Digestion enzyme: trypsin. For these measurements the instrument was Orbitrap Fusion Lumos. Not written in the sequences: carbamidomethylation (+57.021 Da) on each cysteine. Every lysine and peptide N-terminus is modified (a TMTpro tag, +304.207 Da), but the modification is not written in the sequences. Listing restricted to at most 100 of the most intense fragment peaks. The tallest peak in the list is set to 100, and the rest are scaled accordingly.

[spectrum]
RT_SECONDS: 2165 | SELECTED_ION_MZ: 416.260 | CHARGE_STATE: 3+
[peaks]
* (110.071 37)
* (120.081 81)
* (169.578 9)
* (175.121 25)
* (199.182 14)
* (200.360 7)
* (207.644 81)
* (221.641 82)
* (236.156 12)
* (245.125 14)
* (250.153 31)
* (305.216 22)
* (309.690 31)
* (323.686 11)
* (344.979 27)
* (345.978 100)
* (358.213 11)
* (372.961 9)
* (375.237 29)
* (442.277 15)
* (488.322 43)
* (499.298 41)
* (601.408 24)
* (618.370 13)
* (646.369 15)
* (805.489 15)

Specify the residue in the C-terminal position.
Arginine (R).

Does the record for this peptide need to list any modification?
No, nothing to report.

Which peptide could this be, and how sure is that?
- HGFLILSR (99%)

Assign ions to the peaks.
  110.071 immonium H
  120.081 immonium F
  175.121 y1
  221.641 b1²⁺
  245.125 y2-NH3
  250.153 b2²⁺
  305.216 cleaved tag
  323.686 b3²⁺
  358.213 y3-NH3
  375.237 y3
  442.277 b1
  488.322 y4
  499.298 b2
  601.408 y5
  618.370 a3
  646.369 b3
  805.489 y7

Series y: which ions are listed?
y1, y3, y4, y5 and y7.

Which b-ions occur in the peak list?
b1, b2 and b3.

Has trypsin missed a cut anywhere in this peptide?
No, none.